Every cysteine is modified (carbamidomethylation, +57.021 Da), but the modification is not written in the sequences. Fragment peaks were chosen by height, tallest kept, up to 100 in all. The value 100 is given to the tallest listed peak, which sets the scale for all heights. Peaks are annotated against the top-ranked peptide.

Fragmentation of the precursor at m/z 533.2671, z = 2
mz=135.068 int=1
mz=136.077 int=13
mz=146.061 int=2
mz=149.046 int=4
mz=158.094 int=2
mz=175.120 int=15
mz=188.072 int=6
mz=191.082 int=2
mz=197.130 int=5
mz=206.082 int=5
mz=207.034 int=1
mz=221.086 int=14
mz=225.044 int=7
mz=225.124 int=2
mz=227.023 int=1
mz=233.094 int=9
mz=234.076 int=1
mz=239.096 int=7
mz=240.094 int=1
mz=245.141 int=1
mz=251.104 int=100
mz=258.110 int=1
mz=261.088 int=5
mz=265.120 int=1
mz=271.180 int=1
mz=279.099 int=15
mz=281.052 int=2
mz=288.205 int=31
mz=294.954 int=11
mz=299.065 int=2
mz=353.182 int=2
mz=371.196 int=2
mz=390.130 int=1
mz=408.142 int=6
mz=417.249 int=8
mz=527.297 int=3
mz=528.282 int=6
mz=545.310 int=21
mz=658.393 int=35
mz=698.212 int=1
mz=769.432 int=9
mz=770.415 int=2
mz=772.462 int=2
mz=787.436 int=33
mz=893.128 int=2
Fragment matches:
175.120  y1 +R
288.205  y2 +L
417.249  y3 +E
545.310  y4 +Q
658.393  y5 +L
787.436  y6 +E
279.099  b2 +DY
408.142  b3 +E
158.094  y1-NH3
271.180  y2-NH3
527.297  y4-H2O
528.282  y4-NH3
769.432  y6-H2O
770.415  y6-NH3
261.088  b2-H2O
390.130  b3-H2O
251.104  a2
258.110  internal QE
353.182  internal ELQ-H2O
371.196  internal ELQ
136.077  immonium Y
Possible sequences:
  DYELQELR, firm
Calculated mass: 1064.5138 Da
Bond coverage: 6 of 7
Protein: ATP synthase mitochondrial F1 complex assembly factor 2 (ATPAF2, Q8N5M1)
Stretches of unproven order: D1-Y2

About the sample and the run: The sample was taken from Homo sapiens. Frag. method: HCD.